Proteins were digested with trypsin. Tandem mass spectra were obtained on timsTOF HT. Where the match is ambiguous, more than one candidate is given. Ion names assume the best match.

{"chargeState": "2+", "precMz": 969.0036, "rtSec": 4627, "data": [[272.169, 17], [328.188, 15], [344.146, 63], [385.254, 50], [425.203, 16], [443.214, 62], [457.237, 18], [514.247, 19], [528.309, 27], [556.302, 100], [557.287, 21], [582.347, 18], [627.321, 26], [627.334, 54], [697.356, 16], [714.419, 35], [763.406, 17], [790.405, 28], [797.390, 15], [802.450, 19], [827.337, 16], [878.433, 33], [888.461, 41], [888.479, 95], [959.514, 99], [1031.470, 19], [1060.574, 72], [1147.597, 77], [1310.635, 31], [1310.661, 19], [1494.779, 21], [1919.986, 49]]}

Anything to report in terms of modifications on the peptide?
No, none to report.

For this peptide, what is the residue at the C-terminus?
Arginine, symbol R.

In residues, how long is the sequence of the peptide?
Residues: 18.

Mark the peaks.
y2 272.169 | y3 385.254 | y6 714.419 | y8 888.479 | y9 959.514 | y10 1060.574 | y11 1147.597 | y12 1310.661 | y14 1494.779 | b3 344.146 | b4 443.214 | b5 556.302 | b6 627.334 | b7 790.405 | b4-H2O 425.203 | internal DLV 328.188

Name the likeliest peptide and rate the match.
DDLVLAYSTASSETVLPR, confident